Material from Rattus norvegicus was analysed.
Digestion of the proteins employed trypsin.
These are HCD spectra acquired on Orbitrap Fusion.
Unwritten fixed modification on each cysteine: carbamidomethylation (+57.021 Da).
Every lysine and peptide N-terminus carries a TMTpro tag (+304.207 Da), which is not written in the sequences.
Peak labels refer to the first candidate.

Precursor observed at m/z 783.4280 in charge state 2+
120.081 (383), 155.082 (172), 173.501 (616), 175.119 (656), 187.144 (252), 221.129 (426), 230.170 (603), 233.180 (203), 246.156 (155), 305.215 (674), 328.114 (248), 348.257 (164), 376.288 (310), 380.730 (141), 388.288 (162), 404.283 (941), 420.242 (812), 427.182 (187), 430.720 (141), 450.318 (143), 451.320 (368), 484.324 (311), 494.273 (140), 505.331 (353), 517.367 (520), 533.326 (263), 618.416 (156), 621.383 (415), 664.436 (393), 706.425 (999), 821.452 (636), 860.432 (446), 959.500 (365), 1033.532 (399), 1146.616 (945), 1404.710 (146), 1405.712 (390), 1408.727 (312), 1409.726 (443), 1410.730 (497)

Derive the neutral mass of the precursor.
1564.841 Da, calculated as (m/z − 1.00728) × 2.

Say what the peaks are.
120.081 → imm. F
175.119 → y1
246.156 → y2
305.215 → intact tag
328.114 → internal PDD
420.242 → b1
427.182 → internal PDDV
494.273 → y4
505.331 → a2
533.326 → b2
706.425 → y6
821.452 → y7
860.432 → b5
959.500 → b6
1033.532 → y9
1146.616 → y10

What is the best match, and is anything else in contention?
DLPDDVITFAR, probability 0.99

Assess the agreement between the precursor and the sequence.
-0.5 ppm, based on a calculated m/z of 783.4284.